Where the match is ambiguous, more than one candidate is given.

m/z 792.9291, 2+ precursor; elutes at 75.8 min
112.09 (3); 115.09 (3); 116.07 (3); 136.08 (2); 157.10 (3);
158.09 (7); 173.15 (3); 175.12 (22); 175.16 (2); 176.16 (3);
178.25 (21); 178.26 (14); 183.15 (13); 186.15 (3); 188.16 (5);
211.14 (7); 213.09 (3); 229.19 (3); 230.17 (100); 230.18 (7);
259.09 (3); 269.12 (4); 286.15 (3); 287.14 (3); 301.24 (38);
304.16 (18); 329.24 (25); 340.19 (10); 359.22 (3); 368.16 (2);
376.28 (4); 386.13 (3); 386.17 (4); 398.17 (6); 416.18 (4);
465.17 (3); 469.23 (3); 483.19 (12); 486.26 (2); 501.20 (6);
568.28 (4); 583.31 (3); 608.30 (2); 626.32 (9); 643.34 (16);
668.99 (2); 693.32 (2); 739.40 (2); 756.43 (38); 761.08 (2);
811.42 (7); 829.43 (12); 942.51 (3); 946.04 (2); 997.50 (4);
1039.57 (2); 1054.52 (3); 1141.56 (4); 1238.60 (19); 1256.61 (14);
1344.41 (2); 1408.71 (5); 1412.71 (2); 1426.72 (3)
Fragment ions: none made
Shortlist: none found
Measured neutral mass: 1583.844 Da

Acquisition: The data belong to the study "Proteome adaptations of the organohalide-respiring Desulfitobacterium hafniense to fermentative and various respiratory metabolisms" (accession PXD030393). The specimen is from Desulfitobacterium hafniense DCB-2. The sample: strain: DCB-2; material: cells; extract: OFF-Gel peptide fraction; fraction: 01. The enzyme used for digestion was trypsin. Acquisition details: instrument Orbitrap Fusion Lumos, fragmentation HCD.